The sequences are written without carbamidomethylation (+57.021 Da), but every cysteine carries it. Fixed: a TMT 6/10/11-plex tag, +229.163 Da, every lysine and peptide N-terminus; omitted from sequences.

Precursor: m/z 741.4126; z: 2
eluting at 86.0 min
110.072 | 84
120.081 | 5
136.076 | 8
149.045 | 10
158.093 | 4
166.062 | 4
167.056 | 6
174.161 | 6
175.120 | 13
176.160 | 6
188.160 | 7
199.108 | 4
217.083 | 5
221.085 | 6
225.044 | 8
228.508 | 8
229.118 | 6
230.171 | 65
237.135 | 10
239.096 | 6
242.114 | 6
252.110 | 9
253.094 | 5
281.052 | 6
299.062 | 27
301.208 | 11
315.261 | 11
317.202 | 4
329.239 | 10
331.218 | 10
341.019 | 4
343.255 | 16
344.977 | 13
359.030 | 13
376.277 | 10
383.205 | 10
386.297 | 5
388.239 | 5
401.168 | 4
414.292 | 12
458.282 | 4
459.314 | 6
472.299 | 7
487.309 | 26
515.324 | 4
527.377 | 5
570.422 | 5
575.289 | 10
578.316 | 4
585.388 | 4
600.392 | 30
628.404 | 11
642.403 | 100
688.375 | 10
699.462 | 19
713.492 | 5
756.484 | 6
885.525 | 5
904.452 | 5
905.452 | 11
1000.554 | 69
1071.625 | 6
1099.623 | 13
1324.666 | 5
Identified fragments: y3 = 383.205, b1 = 331.218, b2 = 388.239, b3 = 487.309, b4 = 600.392, b5 = 699.462, b6 = 756.484, b7 = 885.525, b8 = 1000.554, b9 = 1099.623, y2-NH3 = 229.118, a3 = 459.314, a9 = 1071.625, internal VGED = 401.168, imm. H = 110.072, whole tag = 230.171
Candidates:
#1 TGVIVGEDVHNL	99%
Elemental formula: C62[13C]4H109N16[15N]O21 | Precursor error: +1.2 ppm | Bond coverage: 9 of 11 | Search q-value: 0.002 | Neutral mass: 1480.811 Da

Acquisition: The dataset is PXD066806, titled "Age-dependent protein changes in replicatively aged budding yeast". Species: Saccharomyces cerevisiae. Recorded for this sample: strain: BY4743 (diploid); material: isolated nuclei. Peptides were generated by digestion with trypsin. Acquisition was done on Q Exactive.